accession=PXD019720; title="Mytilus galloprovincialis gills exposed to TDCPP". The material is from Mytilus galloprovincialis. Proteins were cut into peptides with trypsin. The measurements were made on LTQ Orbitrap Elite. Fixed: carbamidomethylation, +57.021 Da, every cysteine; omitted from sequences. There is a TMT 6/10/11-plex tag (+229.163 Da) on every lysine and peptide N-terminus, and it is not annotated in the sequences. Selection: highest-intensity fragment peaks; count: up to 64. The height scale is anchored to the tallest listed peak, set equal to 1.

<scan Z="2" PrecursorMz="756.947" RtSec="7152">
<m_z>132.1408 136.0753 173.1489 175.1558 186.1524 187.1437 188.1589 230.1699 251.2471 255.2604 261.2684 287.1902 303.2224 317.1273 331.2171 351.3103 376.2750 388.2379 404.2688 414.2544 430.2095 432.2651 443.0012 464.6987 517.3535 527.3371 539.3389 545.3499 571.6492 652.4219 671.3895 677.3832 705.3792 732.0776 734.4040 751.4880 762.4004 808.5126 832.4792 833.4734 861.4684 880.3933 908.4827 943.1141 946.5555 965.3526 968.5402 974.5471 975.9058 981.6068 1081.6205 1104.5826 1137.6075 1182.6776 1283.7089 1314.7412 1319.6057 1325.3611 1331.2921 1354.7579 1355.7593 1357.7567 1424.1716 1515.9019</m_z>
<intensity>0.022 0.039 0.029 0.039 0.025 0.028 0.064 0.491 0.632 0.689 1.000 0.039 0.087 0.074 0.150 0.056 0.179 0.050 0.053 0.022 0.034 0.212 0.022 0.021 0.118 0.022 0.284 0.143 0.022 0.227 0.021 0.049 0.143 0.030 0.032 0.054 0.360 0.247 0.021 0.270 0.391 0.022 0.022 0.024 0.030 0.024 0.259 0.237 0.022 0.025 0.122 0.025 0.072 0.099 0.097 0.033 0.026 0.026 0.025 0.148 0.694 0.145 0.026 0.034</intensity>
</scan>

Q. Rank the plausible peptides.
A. TTICGVIYK, 99%

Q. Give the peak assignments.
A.
136.0753,immonium Y
230.1699,tag ion
303.2224,a1
317.1273,internal CGV
331.2171,b1
376.2750,y1
404.2688,a2
414.2544,b2-H2O
430.2095,internal ICGV
432.2651,b2
517.3535,a3
527.3371,b3-H2O
539.3389,y2
545.3499,b3
652.4219,y3
677.3832,a4
705.3792,b4
734.4040,a5
751.4880,y4
762.4004,b5
808.5126,y5
833.4734,a6
861.4684,b6
946.5555,a7
968.5402,y6
974.5471,b7
1081.6205,y7
1137.6075,b8
1182.6776,y8

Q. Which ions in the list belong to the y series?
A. y1, y2, y3, y4, y5, y6, y7 and y8.

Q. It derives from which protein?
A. Proteasome subunit beta (MGAL_10B066744, A0A8B6G181), residues 40 to 48.

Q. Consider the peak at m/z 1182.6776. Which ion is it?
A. m/z 1182.6776 is labelled y8, which refers to the last 8 residues (TICGVIYK), charge 1+.

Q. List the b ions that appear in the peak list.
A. b1, b2, b3, b4, b5, b6, b7 and b8.